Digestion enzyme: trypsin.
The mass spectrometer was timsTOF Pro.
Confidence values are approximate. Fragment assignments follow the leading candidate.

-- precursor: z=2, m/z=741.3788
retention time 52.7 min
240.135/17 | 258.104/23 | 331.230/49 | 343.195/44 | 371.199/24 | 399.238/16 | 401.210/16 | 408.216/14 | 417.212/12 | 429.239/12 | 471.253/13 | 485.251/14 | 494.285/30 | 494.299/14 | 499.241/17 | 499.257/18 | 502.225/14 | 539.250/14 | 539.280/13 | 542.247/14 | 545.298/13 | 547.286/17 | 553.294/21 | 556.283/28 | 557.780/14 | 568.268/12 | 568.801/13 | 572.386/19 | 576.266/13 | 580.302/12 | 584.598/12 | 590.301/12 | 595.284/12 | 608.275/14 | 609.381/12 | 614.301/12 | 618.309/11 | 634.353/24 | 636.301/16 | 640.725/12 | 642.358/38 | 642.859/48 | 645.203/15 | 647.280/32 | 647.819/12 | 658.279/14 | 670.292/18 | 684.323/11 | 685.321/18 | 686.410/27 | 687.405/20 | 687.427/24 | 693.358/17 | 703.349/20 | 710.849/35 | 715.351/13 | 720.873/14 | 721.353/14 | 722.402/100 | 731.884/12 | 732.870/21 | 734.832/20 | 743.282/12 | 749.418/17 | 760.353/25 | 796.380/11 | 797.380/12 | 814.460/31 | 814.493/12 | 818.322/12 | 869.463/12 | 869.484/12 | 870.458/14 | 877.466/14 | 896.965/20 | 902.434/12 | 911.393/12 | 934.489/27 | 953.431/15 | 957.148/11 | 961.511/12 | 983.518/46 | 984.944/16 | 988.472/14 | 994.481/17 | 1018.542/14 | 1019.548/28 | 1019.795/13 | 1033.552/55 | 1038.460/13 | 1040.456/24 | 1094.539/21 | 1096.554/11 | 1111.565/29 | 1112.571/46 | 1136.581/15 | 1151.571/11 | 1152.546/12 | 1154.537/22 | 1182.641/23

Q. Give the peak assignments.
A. y3 +AIK = 331.230 | y4 +Y = 494.299 | y6 +DI = 722.402 | y7 +F = 869.484 | y8 +N = 983.518 | y9 +Q = 1111.565 | y9^2 = 556.283 | b3 +AEG = 258.104 | b4 +I = 371.199 | b5 +Q = 499.257 | b7 +NF = 760.353 | b9 +DI = 988.472 | y9-NH3 = 1094.539 | y9-H2O^2 = 547.286 | b6-H2O = 595.284 | a4 = 343.195 | a5 = 471.253 | precursor-NH3^2 = 732.870 | internal FDIY = 539.250

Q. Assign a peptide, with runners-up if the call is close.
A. AEGIQNFDIYAIK
Probability correct: 0.99